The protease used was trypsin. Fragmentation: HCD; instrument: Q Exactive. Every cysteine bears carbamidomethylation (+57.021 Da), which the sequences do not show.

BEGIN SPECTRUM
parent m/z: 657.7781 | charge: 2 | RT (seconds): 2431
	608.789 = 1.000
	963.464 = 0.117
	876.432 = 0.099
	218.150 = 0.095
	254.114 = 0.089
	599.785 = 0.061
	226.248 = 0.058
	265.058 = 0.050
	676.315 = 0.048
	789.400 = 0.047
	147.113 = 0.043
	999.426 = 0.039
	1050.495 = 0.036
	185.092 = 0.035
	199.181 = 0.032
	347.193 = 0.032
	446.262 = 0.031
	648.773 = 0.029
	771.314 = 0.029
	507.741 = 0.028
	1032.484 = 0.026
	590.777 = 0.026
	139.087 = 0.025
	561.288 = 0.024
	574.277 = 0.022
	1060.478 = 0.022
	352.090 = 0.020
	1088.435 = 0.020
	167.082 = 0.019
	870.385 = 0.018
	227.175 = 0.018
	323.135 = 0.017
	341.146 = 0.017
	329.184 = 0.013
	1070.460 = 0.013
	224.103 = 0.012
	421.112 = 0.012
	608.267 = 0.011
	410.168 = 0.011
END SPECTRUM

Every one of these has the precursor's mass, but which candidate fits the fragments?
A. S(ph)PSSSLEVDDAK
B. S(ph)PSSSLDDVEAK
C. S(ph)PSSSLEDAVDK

Candidate B. Number of matched b and y ions: 10 for A, 13 for B and 9 for C.

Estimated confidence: 99%
Peak identities: {"147.11": "y1", "218.15": "y2", "347.19": "y3", "446.26": "y4", "561.29": "y5", "676.32": "y6", "789.40": "y7", "876.43": "y8", "963.46": "y9", "1050.50": "y10", "574.28": "y11 2+", "265.06": "b2", "352.09": "b3", "329.18": "y3-H2O", "1032.48": "y10-H2O", "167.08": "b2-H3PO4", "254.11": "b3-H3PO4", "341.15": "b4-H3PO4", "421.11": "b4-H2O", "771.31": "b8-H3PO4", "870.39": "b9-H3PO4", "999.43": "b10-H3PO4", "1070.46": "b11-H3PO4", "608.79": "precursor-H3PO4 2+", "648.77": "precursor-H2O 2+", "185.09": "internal-PS"}